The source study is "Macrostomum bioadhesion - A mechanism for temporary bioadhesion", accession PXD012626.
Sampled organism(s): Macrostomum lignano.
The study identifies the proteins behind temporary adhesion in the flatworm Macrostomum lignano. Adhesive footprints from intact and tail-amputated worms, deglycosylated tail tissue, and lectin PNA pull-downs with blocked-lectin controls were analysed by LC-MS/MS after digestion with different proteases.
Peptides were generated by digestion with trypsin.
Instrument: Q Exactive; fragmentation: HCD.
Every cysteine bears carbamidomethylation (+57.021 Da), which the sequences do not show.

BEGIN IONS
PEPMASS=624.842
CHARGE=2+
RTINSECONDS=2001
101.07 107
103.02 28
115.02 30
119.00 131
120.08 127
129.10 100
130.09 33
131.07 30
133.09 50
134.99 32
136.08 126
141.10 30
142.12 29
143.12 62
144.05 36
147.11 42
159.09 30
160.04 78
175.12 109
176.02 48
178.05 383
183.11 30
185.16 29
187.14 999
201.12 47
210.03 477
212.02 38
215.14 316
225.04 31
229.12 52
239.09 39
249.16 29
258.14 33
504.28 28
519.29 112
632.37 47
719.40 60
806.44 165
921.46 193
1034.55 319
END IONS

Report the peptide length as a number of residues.
Length: 12 residues.

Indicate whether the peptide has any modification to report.
No, there is none to report.

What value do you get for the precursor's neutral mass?
It comes to 1247.669 Da, via (m/z − 1.00728) × 2.

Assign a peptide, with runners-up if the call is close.
TILDSSLGTVSR
Probability: 99%

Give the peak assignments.
175.12 -> y1+, 183.11 -> internal-SL-H2O, 187.14 -> a2+, 201.12 -> internal-SL, 215.14 -> b2+, 229.12 -> internal-LD, 258.14 -> internal-SLG, 519.29 -> y5+, 632.37 -> y6+, 719.40 -> y7+, 806.44 -> y8+, 921.46 -> y9+, 1034.55 -> y10+

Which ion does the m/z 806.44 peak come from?
That peak, m/z 806.44, is y8+: the last 8 residues (SSLGTVSR), charge 1+.

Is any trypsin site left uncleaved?
There are none.